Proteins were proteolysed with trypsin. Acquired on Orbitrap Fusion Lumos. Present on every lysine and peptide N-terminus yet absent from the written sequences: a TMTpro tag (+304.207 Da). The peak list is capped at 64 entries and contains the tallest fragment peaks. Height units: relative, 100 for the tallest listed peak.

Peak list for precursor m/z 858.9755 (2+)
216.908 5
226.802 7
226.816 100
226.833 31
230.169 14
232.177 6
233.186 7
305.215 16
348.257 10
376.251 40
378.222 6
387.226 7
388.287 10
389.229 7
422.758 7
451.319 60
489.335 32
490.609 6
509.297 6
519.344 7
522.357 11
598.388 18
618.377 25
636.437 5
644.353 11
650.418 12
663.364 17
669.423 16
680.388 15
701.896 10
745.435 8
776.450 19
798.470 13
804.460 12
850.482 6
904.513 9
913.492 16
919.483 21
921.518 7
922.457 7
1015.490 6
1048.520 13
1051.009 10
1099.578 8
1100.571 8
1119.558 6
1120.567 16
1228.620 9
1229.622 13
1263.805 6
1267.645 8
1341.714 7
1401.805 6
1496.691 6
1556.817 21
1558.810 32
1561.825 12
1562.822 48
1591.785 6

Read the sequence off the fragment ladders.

Precursor neutral mass is 1715.936 Da (m/z 858.9755, charge state 2+).

y-ion series, C-terminus onward, starting at 19.018 (water plus a proton):
y1 451.319: +432.301 = K(+304.21)
y2 598.388: +147.069 = F
y3 669.423: +71.035 = A
y4 798.470: +129.047 = E
y5 913.492: +115.022 = D
y6 1099.578: +186.086 = W
y7 1228.620: +129.042 = E
y8 1341.714: +113.094 = L/I
The gap from the last y ion to the whole peptide (MH+) is 375.23, which corresponds to A with the terminal +304.21

b ladder, starting at 1.007 for a proton, read from the N-terminus:
b1 376.251: +375.244 = A with the terminal +304.21
b2 489.335: +113.084 = L/I
b3 618.377: +129.042 = E
b4 804.460: +186.083 = W
b5 919.483: +115.023 = D
b6 1048.520: +129.037 = E
b7 1119.558: +71.038 = A
Beyond the last b ion, up to the whole peptide (MH+, less water): 579.38 = a gap that fits F + K(+304.21) (order open)

This spectrum was matched to AIEWDEAFK, which has a computed mass of 1715.938 Da. These steps cannot tell L from I.

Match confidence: 0.99
Annotated peaks:
305.215  whole tag
348.257  a1
376.251  b1
451.319  y1
489.335  b2
598.388  y2
618.377  b3
669.423  y3
798.470  y4
804.460  b4
913.492  y5
919.483  b5
1048.520  b6
1099.578  y6
1100.571  y6+i
1119.558  b7
1228.620  y7
1341.714  y8